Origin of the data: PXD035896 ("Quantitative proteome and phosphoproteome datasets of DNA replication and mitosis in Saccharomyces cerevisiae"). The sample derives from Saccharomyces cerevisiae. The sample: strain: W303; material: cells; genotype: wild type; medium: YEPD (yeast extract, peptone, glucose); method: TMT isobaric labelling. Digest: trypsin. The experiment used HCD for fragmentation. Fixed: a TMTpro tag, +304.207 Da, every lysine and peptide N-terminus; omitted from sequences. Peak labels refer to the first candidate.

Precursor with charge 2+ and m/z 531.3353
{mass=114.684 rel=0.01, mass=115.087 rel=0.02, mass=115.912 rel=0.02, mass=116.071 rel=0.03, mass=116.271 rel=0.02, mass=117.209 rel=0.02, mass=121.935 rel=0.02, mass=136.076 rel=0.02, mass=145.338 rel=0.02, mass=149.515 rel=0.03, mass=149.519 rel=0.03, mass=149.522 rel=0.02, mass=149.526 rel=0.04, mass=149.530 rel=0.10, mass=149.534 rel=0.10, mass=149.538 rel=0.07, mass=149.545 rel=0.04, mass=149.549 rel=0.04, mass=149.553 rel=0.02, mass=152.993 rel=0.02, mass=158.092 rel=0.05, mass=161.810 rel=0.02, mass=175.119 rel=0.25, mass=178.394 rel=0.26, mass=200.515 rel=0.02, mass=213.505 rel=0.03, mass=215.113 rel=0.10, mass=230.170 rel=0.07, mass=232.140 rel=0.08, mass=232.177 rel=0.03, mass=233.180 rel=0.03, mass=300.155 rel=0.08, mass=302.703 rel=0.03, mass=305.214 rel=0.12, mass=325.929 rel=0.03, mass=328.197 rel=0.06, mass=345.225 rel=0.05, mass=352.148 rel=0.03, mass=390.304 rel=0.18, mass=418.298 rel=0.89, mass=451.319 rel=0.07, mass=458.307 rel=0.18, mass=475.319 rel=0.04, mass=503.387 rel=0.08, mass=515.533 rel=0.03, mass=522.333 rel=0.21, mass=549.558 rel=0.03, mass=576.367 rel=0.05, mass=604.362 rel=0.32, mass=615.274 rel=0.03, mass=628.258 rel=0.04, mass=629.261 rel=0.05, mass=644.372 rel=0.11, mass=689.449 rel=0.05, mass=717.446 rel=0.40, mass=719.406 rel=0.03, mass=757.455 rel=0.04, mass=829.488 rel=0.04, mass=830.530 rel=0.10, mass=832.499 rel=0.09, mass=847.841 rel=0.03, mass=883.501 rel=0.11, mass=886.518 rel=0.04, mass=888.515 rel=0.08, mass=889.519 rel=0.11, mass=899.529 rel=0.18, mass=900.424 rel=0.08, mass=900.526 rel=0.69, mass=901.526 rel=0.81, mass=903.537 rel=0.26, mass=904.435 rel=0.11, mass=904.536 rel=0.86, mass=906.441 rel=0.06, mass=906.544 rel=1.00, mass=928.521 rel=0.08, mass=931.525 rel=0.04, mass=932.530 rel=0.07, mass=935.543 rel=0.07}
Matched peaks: y1 at 175.119, y2 at 232.140, y3 at 345.225, y4 at 458.307, y6 at 644.372, b1 at 418.298, b2 at 475.319, b3 at 604.362, b4 at 717.446, b5 at 830.530, y1-NH3 at 158.092, y2-NH3 at 215.113, y3-NH3 at 328.197, a1 at 390.304, a3 at 576.367, a4 at 689.449, parent-H2O 2+ at 522.333, internal GEL at 300.155, tag ion at 305.214
Putative peptide: LGELIGR
Certainty: 0.99
Competing matches: none in contention
PTMs: only the fixed ones
Calculated mass: 1060.6565 Da
Precursor mass error: -0.5 ppm
Matched intensity: 34%
Cleavages seen: 6 of 6
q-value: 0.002
From protein: Argininosuccinate lyase (ARG4, P04076)
Location: 96-102
Species: Saccharomyces cerevisiae
Residues whose order the peaks leave open: none